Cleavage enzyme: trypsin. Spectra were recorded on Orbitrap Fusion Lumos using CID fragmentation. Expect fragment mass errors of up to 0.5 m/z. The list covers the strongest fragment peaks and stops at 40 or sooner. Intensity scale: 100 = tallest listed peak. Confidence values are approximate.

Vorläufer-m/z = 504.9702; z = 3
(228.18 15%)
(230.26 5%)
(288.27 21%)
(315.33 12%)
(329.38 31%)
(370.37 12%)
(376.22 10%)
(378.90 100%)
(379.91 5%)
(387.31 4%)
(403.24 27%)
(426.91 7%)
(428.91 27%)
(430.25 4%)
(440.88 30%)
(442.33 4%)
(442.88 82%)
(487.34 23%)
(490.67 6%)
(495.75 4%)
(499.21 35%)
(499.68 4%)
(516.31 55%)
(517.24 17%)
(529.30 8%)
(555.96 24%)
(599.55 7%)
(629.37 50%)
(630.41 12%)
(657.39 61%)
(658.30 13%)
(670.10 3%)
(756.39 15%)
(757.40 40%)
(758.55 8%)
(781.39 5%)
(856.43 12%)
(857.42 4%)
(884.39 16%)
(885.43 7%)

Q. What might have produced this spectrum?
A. [+229.1629]-AEVQVQLIDLR
Estimated confidence: 0.99

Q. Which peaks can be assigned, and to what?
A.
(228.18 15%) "?"
(230.26 5%) "?"
(288.27 21%) "y2"
(315.33 12%) "y5²⁺"
(329.38 31%) "b4²⁺"
(370.37 12%) "?"
(376.22 10%) "?"
(378.90 100%) "b5²⁺"
(379.91 5%) "?"
(387.31 4%) "?"
(403.24 27%) "y3"
(426.91 7%) "?"
(428.91 27%) "y7²⁺"
(430.25 4%) "b2"
(440.88 30%) "?"
(442.33 4%) "?"
(442.88 82%) "b6²⁺"
(487.34 23%) "?"
(490.67 6%) "?"
(495.75 4%) "?"
(499.21 35%) "?"
(499.68 4%) "?"
(516.31 55%) "y4"
(517.24 17%) "y4 iso1"
(529.30 8%) "b3"
(555.96 24%) "b8²⁺"
(599.55 7%) "?"
(629.37 50%) "y5"
(630.41 12%) "y5 iso1"
(657.39 61%) "b4"
(658.30 13%) "b4 iso1"
(670.10 3%) "b10²⁺"
(756.39 15%) "b5"
(757.40 40%) "y6"
(758.55 8%) "y6 iso1"
(781.39 5%) "?"
(856.43 12%) "y7"
(857.42 4%) "y7 iso1"
(884.39 16%) "b6"
(885.43 7%) "b6 iso1"

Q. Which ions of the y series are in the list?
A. y2, y3, y4, y5, y6 and y7.

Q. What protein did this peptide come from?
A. Flavoprotein (PCC_0368, B1X4E0), residues 295 to 305.